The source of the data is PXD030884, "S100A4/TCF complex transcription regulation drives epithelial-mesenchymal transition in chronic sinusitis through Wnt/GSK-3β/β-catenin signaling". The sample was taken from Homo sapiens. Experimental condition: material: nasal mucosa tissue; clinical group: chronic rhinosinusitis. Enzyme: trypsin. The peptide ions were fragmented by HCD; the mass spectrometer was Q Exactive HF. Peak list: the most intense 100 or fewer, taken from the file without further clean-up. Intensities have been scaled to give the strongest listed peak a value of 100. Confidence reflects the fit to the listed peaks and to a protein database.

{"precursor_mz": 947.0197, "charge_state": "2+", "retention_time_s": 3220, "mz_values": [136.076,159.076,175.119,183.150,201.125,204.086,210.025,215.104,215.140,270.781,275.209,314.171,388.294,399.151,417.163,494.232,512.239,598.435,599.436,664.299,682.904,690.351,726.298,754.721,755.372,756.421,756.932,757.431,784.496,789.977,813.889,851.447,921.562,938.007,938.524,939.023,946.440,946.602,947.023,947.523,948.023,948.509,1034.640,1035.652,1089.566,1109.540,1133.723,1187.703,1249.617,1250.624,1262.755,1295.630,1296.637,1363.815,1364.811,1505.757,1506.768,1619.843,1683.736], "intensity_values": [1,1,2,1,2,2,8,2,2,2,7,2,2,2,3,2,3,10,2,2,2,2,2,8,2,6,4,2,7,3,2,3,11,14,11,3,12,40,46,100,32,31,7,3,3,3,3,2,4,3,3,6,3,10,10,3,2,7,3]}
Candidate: EGETITEVIHGEPIIKK, 0.99
PTMs: none; Molecular formula: C84H141N21O28; Mass error: -0.3 ppm; Observed mass: 1892.025 Da
What each peak is:
a2+ 159.076
int(TI) 215.140
y2+ 275.209
y3+ 388.294
b4-H2O+ 399.151
b4+ 417.163
b5-H2O+ 512.239
y5+ 598.435
y5+ M+1 599.436
y7+ 784.496
y8+ 921.562
prec-H2O++ 938.007
prec-NH3++ 938.524
prec-NH3++ M+1 939.023
prec++ 947.023
prec++ M+1 947.523
prec++ M+2 948.023
y9+ 1034.640
y9+ M+1 1035.652
b10+ 1109.540
y10+ 1133.723
y11+ 1262.755
b12+ 1295.630
b12+ M+1 1296.637
y12+ 1363.815
y12+ M+1 1364.811
b14+ 1505.757
b14+ M+1 1506.768